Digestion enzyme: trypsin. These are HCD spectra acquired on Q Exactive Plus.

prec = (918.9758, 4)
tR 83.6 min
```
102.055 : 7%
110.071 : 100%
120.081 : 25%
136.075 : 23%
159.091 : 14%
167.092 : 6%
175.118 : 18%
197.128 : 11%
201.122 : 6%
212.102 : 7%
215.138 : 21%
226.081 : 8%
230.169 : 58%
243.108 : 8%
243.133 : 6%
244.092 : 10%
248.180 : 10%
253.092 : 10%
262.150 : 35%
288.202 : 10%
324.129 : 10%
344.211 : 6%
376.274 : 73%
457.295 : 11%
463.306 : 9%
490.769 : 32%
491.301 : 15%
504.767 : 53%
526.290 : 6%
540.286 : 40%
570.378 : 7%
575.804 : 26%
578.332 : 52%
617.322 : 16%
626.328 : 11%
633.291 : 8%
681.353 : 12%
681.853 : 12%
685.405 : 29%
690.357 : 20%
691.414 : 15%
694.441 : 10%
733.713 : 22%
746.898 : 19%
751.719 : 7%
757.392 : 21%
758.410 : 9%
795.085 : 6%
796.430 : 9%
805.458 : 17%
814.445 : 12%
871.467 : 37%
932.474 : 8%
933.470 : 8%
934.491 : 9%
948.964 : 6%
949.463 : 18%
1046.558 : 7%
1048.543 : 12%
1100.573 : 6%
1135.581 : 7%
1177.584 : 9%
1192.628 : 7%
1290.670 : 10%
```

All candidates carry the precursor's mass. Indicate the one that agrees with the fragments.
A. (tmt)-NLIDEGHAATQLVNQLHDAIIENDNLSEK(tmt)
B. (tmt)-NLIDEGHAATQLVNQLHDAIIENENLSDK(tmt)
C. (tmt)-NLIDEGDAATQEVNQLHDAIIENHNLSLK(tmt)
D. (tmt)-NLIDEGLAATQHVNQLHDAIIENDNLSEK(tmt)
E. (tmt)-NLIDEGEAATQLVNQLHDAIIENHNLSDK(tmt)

B

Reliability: fairly high
Peaks accounted for:
110.071  imm(H)
376.274  y1
230.169  cleaved tag
504.767  b7++
578.332  y3
540.286  b8++
871.467  b6
685.405  b4
575.804  b9++
733.713  b18+++
757.392  b19+++
215.138  int IE-CO
690.357  b11++
746.898  b12++
805.458  y5
617.322  b10-H2O++
491.301  y2
691.414  y4
1048.543  y7
681.853  b11-H2O++ isotope
681.353  b11-H2O++
814.445  b5
457.295  b2
626.328  b10++
244.092  int EN
253.092  int HD
324.129  int EGH
1290.670  y9
796.430  b13++
934.491  y6
1177.584  y8
243.108  int NQ
226.081  int EN-H2O
102.055  imm(E)
570.378  b3
1135.581  b19++
344.211  b1
201.122  int LS
795.085  b20+++
243.133  int IE